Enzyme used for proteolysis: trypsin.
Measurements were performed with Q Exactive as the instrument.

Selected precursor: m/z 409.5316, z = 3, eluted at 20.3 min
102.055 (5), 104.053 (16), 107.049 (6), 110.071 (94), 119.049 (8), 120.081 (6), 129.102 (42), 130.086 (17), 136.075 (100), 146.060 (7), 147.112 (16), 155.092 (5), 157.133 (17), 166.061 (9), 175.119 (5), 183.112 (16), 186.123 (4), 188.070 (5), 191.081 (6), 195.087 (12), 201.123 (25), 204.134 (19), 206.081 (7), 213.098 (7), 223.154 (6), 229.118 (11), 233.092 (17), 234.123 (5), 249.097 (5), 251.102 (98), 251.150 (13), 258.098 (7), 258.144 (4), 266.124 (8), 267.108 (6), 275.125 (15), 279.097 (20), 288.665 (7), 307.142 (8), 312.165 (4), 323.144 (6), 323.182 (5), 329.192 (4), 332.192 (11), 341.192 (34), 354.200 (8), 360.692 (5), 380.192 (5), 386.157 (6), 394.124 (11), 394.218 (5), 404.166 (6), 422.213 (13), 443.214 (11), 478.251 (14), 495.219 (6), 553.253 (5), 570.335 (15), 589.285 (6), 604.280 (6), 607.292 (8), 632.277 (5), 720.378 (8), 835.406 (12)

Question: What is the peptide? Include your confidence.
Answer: LDYDLEHHGK, 0.99

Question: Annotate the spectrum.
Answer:
147.11	y1 +K
204.13	y2 +G
341.19	y3 +H
478.25	y4 +H
607.29	y5 +E
720.38	y6 +L
360.69	y6^2
835.41	y7 +D
229.12	b2 +LD
129.10	y1-18
130.09	y1-17
186.12	y2-18
323.18	y3-18
589.29	y5-18
201.12	a2
195.09	HG internal
249.10	EH-18 internal
251.10	DY-28 internal
267.11	EH internal
275.13	HH internal
279.10	DY internal
380.19	LEH internal
386.16	EHH-18 internal
394.12	DYD internal
404.17	EHH internal
495.22	DLEH internal
102.06	immonium E
110.07	immonium H
136.08	immonium Y